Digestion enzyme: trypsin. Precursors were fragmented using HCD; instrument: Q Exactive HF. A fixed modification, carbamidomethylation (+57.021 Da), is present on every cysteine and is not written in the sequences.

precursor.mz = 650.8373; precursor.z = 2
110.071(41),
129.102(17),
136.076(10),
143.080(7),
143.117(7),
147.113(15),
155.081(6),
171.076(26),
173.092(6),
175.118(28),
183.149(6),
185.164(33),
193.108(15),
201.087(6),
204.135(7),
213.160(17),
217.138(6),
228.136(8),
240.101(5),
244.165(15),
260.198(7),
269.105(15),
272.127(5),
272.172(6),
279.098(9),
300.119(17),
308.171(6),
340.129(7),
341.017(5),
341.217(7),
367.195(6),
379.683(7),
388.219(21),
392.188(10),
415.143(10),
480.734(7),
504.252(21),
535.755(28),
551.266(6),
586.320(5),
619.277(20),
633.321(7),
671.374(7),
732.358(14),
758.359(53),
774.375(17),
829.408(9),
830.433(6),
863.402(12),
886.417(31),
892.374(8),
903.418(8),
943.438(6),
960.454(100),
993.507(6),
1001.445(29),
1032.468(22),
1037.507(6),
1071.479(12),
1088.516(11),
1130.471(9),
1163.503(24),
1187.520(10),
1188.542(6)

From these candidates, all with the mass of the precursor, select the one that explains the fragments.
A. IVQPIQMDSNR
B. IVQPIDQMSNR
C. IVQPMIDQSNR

Choose C, IVQPMIDQSNR. Ion matches (b and y): 7 for A, 7 for B and 10 for C.

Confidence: 0.99
Fragment assignments: y1 at 175.118, y4 at 504.252, y5 at 619.277, y6 at 732.358, y7 at 863.402, y8 at 960.454, y8^2 at 480.734, y9 at 1088.516, b2 at 213.160, b3 at 341.217, y8-17 at 943.438, y9-17 at 1071.479, y9-18^2 at 535.755, a2 at 185.164
Likely co-fragmented peptide: HMEEPLEMER, charge 2, m/z 650.78; its peaks: b2 at 269.105, y6 at 774.375, y7 at 903.418, y8 at 1032.468, y9 at 1163.503